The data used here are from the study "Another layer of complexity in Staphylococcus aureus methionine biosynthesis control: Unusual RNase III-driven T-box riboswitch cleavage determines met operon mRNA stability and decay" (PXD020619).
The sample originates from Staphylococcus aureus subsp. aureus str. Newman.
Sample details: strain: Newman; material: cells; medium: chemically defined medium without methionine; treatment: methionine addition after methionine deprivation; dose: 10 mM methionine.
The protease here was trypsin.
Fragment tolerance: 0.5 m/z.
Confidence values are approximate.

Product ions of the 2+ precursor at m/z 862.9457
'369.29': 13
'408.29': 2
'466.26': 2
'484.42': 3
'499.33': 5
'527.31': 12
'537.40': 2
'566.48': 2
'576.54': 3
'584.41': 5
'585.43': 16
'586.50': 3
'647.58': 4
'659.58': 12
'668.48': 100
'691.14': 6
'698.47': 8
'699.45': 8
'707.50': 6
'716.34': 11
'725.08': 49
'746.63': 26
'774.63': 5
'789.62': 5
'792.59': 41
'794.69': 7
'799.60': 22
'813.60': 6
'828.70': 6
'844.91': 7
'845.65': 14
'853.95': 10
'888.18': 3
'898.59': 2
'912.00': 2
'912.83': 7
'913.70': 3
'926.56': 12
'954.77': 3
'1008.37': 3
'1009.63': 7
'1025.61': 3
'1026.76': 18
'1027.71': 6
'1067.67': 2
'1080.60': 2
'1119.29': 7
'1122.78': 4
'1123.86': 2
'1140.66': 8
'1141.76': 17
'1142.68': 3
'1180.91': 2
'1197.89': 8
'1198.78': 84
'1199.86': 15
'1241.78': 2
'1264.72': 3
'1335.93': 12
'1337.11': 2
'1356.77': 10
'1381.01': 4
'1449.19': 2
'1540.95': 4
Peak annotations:
369.29	y3
484.42	y4
585.43	y5
698.47	y6
799.60	y7
1026.76	y9
1141.76	y10
1198.78	y11
1335.93	y12
668.48	y12^2+
725.08	y13^2+
789.62	y14^2+
527.31	b4
584.41	b5
699.45	b6
813.60	b7
926.56	b8
1140.66	b10
1241.78	b11
1356.77	b12
1540.95	b14
659.58	y12-H2O^2+
566.48	b5-H2O
1122.78	b10-H2O
499.33	a4
898.59	a8
853.95	p-H2O^2+
586.50	y5 isotope
1123.86	b10-H2O isotope
1142.68	y10 isotope
1199.86	y11 isotope
1337.11	y12 isotope
Peptide: FEIHGDNLTITDAIR[Label:13C(6)15N(4)] (0.99)
Mods: a heavy SILAC label on R15
Formula: C69[13C]6H119N17[15N]4O25
Monoisotopic mass: 1723.8769 Da
Precursor mass error: -0.0 ppm
Explained intensity: 69%
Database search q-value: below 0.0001
From protein: Ribosome hibernation promotion factor (hpf, Q99VM3)
Organism: Staphylococcus aureus
Neutral mass: 1723.877 Da
Stretches of unproven order: A13-I14